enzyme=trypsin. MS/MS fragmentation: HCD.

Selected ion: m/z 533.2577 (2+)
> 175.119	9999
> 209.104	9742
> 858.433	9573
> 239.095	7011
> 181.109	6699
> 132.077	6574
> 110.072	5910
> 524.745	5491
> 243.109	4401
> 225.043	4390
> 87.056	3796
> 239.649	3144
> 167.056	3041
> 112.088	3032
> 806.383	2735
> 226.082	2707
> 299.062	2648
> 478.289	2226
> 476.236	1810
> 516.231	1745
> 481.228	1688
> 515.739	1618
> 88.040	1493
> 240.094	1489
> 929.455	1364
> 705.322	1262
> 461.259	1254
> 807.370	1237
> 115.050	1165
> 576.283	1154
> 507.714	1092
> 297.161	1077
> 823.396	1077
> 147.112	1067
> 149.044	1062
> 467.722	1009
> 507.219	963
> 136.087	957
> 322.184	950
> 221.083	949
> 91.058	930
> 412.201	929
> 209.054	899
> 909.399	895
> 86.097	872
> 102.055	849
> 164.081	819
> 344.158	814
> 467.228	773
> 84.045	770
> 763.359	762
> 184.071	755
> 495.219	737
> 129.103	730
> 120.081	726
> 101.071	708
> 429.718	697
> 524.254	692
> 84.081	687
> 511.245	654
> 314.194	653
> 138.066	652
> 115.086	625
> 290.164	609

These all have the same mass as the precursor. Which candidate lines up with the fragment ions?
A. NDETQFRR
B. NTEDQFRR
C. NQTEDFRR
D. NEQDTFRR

C (NQTEDFRR).

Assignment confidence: 99%
Matched peaks:
175.119  y_1
478.289  y_3
297.161  y_4^2
476.236  y_7^2
243.109  b_2
344.158  b_3
314.194  y_2-NH3
461.259  y_3-NH3
806.383  y_6-NH3
467.228  y_7-H2O^2
467.722  y_7-NH3^2
226.082  b_2-NH3
87.056  a_1
524.254  parent-H2O^2
524.745  parent-NH3^2
84.045  immonium E-H2O
88.040  immonium D
101.071  immonium Q
102.055  immonium E
112.088  immonium R-NH3
120.081  immonium F